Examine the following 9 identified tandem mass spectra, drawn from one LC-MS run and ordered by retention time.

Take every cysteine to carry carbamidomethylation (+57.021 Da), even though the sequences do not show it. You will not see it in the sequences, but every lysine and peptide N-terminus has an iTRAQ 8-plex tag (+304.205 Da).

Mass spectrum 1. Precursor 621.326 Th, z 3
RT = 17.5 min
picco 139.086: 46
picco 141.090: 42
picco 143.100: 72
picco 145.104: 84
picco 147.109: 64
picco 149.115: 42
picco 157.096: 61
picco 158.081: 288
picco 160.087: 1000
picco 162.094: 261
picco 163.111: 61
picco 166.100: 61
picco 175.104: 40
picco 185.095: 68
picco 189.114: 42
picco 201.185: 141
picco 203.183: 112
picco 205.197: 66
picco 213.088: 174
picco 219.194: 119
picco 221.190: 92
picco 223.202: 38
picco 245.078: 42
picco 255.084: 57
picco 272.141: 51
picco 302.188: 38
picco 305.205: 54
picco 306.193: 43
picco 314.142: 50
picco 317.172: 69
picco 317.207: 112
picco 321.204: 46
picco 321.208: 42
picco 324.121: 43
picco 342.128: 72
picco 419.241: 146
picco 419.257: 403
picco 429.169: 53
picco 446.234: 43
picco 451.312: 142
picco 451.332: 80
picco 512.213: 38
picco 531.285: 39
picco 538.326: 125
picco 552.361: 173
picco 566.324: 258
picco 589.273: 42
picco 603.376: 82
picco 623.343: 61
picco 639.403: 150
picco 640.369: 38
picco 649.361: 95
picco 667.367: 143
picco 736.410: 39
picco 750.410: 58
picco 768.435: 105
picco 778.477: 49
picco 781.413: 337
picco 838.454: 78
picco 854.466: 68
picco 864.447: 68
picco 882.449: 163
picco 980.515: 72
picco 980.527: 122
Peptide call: NFTNTPDESTK
How sure: 0.99
Chemical formula: C66[13C]14H128N20[15N]2O28
Share of listed intensity explained: 34%
Order not fixed by the main ion series: P6-D7
Identified fragments: 419.257: b(1), 781.413: b(4), 566.324: b(2), 552.361: y(2), 882.449: b(5), 639.403: y(3), 667.367: b(3), 451.312: y(1), 538.326: a(2), 768.435: y(4), 649.361: b(3)-H2O, 980.515: y(6), 342.128: int(PDE), 854.466: a(5), 864.447: b(5)-H2O

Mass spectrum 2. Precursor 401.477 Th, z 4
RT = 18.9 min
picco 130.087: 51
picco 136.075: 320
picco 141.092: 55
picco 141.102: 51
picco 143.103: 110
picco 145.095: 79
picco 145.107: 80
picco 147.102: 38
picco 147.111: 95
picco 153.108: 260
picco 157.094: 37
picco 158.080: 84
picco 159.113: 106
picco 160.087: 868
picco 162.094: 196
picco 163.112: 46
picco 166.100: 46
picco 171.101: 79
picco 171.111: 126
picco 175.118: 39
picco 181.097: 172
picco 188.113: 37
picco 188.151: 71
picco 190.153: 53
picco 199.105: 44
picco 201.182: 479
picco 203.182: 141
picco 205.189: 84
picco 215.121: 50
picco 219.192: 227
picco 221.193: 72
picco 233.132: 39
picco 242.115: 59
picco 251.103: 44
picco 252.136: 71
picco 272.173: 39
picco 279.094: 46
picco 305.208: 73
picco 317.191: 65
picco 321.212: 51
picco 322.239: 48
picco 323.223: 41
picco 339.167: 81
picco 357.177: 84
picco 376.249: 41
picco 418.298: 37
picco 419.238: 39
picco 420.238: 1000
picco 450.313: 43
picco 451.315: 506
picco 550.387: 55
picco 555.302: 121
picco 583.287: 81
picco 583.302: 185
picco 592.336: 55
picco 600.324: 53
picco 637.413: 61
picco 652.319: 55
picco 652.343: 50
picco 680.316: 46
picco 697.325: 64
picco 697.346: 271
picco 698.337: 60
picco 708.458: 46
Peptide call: DYNPTASVK
How sure: 0.99
Chemical formula: C57[13C]14H115N17[15N]2O22
Share of listed intensity explained: 35%
Order not fixed by the main ion series: P4-T5
Identified fragments: 420.238: b(1), 451.315: y(1), 136.075: immonium Y, 697.346: b(3), 583.302: b(2), 555.302: a(2), 357.177: int(PTAS), 637.413: y(3), 592.336: y(8)²⁺, 550.387: y(2), 708.458: y(4), 680.316: b(3)-NH3

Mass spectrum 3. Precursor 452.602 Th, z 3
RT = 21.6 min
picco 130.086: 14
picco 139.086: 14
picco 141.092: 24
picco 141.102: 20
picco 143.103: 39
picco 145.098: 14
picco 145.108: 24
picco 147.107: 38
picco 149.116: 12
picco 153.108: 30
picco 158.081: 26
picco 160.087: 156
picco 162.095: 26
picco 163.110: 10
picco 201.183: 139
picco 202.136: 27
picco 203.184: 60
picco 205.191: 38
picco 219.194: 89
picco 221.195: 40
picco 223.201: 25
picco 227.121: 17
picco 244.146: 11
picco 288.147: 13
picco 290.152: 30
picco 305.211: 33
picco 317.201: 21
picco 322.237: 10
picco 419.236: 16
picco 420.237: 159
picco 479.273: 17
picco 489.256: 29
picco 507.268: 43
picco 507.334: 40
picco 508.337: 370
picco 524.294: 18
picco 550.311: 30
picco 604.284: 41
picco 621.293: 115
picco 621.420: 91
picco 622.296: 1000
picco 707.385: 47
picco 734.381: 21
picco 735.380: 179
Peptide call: DSDILGK
How sure: 0.99
Chemical formula: C45[13C]14H102N14[15N]2O19
Share of listed intensity explained: 62%
Order not fixed by the main ion series: G6-K7
Identified fragments: 622.296: b(3), 508.337: y(2), 735.380: b(4), 420.237: b(1), 621.420: y(3), 707.385: a(4), 507.268: b(2), 604.284: b(3)-H2O, 305.211: whole tag, 489.256: b(2)-H2O, 479.273: a(2)

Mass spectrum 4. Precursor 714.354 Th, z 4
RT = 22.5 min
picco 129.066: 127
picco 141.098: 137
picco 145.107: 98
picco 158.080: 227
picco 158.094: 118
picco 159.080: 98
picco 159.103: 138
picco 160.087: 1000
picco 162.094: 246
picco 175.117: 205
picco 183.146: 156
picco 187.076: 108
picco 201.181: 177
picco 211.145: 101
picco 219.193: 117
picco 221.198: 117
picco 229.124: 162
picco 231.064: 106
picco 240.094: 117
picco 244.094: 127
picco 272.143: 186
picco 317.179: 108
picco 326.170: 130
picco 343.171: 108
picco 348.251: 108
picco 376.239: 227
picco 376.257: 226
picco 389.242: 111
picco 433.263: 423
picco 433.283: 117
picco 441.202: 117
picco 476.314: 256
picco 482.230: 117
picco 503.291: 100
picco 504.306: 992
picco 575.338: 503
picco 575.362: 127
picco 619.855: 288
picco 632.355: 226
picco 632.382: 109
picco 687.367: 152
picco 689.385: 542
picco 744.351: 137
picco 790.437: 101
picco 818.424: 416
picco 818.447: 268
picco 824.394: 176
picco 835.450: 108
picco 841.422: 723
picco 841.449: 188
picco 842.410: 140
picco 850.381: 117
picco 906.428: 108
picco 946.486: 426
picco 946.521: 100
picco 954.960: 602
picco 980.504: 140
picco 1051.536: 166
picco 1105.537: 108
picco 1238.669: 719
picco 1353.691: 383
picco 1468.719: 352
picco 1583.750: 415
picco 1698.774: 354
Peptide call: AGAAGGEQPLDDDDGLARPGGGAAAAGGR
How sure: 0.99
Chemical formula: C109[13C]7H188N39[15N]O44
Share of listed intensity explained: 61%
Order not fixed by the main ion series: A1-G2, G15-R18, P19-G28
Identified fragments: 504.306: b(3), 841.422: y(11), 1238.669: y(15), 954.960: y(21)²⁺, 689.385: b(6), 575.338: b(4), 946.486: b(8), 433.263: b(2), 818.424: b(7), 1583.750: y(18), 1353.691: y(16), 1698.774: y(19), 1468.719: y(17), 476.314: a(3), 632.355: b(5), 175.117: y(1), 824.394: y(11)-NH3, 1051.536: y(13)-NH3, 183.146: int(PL-CO), 980.504: y(12)-NH3, 326.170: int(PLD), 129.066: int(GA), 244.094: int(GGE), 158.094: y(1)-NH3, 348.251: a(1), 343.171: y(4)-NH3, 906.428: y(20)²⁺, 211.145: int(PL), 790.437: a(7)

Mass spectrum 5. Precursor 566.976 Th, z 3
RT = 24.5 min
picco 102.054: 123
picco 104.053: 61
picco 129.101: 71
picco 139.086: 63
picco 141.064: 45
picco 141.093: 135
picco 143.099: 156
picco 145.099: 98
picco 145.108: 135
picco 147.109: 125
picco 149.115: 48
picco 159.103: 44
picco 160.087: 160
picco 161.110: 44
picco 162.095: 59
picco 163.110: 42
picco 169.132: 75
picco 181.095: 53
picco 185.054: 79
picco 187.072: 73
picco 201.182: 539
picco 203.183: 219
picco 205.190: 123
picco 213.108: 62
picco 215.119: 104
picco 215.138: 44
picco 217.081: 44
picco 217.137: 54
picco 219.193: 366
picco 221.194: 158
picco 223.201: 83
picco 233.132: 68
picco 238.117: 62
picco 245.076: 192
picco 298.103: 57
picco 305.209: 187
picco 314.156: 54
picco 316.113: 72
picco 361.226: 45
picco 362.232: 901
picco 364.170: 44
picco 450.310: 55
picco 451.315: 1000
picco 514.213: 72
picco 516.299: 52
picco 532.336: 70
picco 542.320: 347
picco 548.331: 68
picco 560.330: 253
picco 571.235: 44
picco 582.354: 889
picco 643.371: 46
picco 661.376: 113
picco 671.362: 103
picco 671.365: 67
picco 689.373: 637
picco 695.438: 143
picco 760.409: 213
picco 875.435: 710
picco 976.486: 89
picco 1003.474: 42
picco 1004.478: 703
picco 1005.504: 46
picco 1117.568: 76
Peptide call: GPTEADELMK
How sure: 0.99
Chemical formula: C59[13C]14H123N17[15N]2O24S
Share of listed intensity explained: 64%
Order not fixed by the main ion series: P2-T3
Identified fragments: 451.315: y(1), 362.232: b(1), 582.354: y(2), 875.435: b(6), 1004.478: b(7), 689.373: b(4), 542.320: b(3)-H2O, 560.330: b(3), 760.409: b(5), 245.076: int(DE), 305.209: whole tag, 695.438: y(3), 102.054: immonium E, 661.376: a(4), 976.486: a(7), 1117.568: b(8), 187.072: int(AD), 316.113: int(EAD), 514.213: int(PTEAD), 532.336: a(3), 671.365: b(4)-H2O, 104.053: immonium M, 298.103: int(EAD-H2O), 217.081: int(DE-CO)

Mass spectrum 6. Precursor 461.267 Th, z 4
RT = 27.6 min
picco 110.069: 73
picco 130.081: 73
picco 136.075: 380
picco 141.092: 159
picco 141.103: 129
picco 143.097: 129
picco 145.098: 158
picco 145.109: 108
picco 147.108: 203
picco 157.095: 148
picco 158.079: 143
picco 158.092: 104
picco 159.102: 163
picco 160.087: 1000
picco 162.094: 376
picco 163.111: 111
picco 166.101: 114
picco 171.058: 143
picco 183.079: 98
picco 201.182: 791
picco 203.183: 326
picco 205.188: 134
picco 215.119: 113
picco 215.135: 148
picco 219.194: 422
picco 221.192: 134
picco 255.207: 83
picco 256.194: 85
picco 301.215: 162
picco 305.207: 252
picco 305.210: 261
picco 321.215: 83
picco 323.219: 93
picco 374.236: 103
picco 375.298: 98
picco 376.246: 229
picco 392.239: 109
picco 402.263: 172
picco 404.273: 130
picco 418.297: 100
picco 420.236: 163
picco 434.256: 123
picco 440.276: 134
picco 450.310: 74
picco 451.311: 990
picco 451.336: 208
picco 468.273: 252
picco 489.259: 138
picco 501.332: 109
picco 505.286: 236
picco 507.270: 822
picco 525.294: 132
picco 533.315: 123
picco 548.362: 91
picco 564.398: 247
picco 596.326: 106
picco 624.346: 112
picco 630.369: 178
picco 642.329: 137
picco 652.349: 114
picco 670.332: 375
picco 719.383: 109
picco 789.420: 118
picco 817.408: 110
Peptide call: YQANLEITGPK
How sure: 0.90
Chemical formula: C69[13C]14H136N20[15N]2O24
Share of listed intensity explained: 15%
Order not fixed by the main ion series: A3-G9
Identified fragments: 451.311: y(1), 136.075: immonium Y, 468.273: b(1), 440.276: a(1), 596.326: b(2), 548.362: y(2)

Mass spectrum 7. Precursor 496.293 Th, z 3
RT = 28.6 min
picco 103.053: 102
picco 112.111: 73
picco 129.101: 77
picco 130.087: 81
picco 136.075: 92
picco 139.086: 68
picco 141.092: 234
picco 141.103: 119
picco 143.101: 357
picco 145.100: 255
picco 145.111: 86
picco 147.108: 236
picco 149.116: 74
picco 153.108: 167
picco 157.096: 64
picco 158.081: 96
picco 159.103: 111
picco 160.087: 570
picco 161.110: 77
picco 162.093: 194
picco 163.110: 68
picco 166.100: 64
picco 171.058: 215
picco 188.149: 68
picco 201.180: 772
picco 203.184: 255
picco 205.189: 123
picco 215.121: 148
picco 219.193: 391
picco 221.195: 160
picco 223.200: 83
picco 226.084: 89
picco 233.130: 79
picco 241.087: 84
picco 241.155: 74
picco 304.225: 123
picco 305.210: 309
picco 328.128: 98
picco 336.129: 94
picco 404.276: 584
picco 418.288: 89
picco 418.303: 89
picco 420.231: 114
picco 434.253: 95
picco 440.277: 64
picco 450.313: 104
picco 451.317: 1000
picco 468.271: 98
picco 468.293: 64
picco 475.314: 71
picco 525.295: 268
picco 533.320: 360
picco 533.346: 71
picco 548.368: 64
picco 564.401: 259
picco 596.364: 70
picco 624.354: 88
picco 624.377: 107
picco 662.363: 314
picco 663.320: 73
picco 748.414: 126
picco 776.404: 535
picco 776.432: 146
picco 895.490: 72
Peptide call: VEENFLK
How sure: 0.99
Chemical formula: C54[13C]14H111N15[15N]2O19
Share of listed intensity explained: 31%
Order not fixed by the main ion series: none
Identified fragments: 451.317: y(1), 404.276: b(1), 776.404: b(4), 533.320: b(2), 662.363: b(3), 305.210: whole tag, 564.401: y(2), 748.414: a(4)

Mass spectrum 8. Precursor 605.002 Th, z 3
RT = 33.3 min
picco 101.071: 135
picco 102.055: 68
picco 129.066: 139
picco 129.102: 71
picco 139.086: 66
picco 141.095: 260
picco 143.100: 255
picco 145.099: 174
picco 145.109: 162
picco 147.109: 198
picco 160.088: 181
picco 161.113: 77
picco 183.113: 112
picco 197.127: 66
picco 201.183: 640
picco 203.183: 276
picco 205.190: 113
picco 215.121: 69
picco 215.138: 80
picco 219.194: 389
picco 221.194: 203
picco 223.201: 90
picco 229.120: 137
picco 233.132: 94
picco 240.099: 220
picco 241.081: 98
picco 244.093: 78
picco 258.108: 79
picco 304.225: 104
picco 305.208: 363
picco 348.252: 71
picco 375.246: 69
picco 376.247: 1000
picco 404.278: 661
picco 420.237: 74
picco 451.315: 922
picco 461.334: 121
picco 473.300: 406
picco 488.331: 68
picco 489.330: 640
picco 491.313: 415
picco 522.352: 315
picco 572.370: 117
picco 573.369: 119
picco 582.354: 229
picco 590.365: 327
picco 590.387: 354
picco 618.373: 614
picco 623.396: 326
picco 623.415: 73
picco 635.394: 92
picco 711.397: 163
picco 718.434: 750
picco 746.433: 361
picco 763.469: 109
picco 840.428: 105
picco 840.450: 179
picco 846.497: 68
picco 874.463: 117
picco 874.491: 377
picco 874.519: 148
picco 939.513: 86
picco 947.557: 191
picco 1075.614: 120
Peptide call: ALEQQVEEMK
How sure: 0.99
Chemical formula: C64[13C]14H133N19[15N]2O25S
Share of listed intensity explained: 40%
Order not fixed by the main ion series: V6-E7
Identified fragments: 376.247: b(1), 451.315: y(1), 718.434: a(4), 489.330: b(2), 618.373: b(3), 874.491: b(5), 305.208: whole tag, 746.433: b(4), 582.354: y(2), 711.397: y(3), 101.071: immonium Q, 461.334: a(2), 939.513: y(5), 348.252: a(1), 102.055: immonium E, 846.497: a(5)

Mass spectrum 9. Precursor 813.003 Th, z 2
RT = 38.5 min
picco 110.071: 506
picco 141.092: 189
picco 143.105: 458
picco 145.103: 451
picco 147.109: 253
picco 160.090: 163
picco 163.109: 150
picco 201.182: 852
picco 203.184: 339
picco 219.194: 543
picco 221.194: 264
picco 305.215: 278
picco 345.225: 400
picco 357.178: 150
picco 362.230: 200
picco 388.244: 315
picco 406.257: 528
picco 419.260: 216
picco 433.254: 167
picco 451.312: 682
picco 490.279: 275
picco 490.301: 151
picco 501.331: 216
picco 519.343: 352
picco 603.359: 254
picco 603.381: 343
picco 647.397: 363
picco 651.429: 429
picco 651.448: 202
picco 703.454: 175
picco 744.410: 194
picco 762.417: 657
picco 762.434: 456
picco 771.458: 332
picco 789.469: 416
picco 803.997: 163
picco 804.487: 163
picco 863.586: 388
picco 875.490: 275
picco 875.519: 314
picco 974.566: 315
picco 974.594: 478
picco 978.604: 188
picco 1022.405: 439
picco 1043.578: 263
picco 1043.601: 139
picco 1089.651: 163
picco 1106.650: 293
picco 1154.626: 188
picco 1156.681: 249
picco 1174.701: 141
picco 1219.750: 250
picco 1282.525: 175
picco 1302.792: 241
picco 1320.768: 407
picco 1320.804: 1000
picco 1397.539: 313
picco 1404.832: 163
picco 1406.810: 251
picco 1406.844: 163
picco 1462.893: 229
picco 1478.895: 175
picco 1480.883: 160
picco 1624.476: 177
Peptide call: TIQDLVSLK
How sure: 0.99
Chemical formula: C59[13C]14H129N17[15N]2O21
Share of listed intensity explained: 30%
Order not fixed by the main ion series: S7-L8
Identified fragments: 451.312: y(1), 406.257: b(1), 974.594: b(6), 762.434: b(4), 651.429: y(3), 863.586: y(5), 647.397: b(3), 519.343: b(2), 875.519: b(5), 1219.750: y(8), 1156.681: b(8)-H2O, 501.331: b(2)-H2O, 744.410: b(4)-H2O, 978.604: y(6), 803.997: prec-H2O²⁺, 804.487: prec-NH3²⁺, 1089.651: y(7)-NH3, 357.178: int(IQD), 1174.701: b(8), 1043.601: b(7)-H2O

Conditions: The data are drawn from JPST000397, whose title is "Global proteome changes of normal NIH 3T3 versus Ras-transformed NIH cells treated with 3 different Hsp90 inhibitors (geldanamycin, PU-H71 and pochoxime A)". Material from Mus musculus was analysed. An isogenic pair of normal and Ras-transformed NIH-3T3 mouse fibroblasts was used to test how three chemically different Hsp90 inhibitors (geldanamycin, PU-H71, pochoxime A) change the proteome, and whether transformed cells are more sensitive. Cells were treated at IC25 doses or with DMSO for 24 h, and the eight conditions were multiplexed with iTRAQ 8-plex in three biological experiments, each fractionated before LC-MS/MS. Sample details: material: cultured fibroblast cells; time: 24 h treatment; medium: DMEM with 10% fetal bovine serum; mixed in run: normal NIH-3T3 and Ras-transformed NIH-3T3 cells treated with vehicle (DMSO), geldanamycin, PU-H71 or pochoxime A. Digestion enzyme: trypsin. Mass spectrometer used: TripleTOF 5600.